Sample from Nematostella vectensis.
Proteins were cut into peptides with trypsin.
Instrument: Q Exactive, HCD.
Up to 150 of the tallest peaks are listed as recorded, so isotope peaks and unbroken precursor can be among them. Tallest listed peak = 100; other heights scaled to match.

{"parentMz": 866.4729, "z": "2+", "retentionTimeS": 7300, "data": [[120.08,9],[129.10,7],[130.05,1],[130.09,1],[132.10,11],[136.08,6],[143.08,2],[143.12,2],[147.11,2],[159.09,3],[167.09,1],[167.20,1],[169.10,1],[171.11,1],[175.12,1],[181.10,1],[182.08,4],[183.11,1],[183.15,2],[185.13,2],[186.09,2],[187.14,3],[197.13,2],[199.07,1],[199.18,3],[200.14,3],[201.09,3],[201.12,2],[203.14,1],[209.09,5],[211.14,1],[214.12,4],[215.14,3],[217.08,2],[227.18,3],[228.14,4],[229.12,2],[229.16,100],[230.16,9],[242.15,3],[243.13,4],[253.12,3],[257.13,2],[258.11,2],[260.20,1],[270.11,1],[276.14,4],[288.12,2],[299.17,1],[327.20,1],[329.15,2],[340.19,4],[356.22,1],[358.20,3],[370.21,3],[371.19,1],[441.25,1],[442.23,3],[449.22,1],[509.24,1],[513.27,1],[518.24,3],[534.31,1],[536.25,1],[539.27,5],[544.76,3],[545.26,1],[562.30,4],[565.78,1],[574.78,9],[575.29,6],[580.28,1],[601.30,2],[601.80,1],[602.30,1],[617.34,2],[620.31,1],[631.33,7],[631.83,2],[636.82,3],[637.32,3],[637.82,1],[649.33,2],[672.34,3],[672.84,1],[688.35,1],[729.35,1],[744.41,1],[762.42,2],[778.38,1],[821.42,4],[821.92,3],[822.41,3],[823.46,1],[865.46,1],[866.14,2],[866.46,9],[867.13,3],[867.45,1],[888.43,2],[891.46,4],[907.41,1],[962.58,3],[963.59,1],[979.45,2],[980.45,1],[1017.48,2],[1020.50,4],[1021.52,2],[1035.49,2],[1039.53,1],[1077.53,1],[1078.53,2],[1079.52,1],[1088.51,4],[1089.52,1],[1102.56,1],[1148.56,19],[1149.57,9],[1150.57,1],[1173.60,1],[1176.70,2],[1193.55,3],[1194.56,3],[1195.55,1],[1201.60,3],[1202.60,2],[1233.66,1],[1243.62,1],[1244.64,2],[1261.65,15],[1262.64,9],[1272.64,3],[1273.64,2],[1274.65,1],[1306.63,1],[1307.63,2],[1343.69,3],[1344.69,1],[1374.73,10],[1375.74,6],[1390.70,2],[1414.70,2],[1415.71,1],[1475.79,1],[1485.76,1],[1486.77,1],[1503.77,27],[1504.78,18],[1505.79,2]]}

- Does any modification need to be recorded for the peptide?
  Negative.

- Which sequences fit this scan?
  LPDHVSLEEGALLEPL - 0.99

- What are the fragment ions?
  y1	132.10
int(SL-H2O)	183.11
a2	183.15
int(AL)	185.13
int(LL-CO)	199.18
int(SL)	201.12
b2	211.14
int(LE-CO)	215.14
int(LL)	227.18
y2	229.16
y2 isotope	230.16
int(GAL)	242.15
int(LE)	243.13
int(EGA)	258.11
y3-H2O	340.19
y3	358.20
int(EGAL)	371.19
a5	534.31
b10 2+	539.27
b5	562.30
b11-H2O 2+	565.78
b11 2+	574.78
b11 2+ isotope	575.29
b12 2+	631.33
b12 2+ isotope	631.83
b6	649.33
b7-H2O	744.41
b7	762.42
y8-H2O	823.46
precursor 2+	866.46
b8	891.46
b9	1020.50
b10	1077.53
b11	1148.56
b11 isotope	1149.57
b11 2nd isotope	1150.57
b12	1261.65
b12 isotope	1262.64
b13	1374.73
b13 isotope	1375.74
b14-H2O	1485.76
b14-H2O isotope	1486.77
b14	1503.77
b14 isotope	1504.78
b14 2nd isotope	1505.79

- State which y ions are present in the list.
  y1, y2 and y3.

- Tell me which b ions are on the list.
  b2, b5, b6, b7, b8, b9, b10, b11, b12, b13 and b14.

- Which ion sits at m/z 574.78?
  m/z: 574.78 | Ion: b11 2+ | Description: the first 11 residues (LPDHVSLEEGA), charge 2+

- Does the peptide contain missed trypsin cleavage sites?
  Zero missed sites.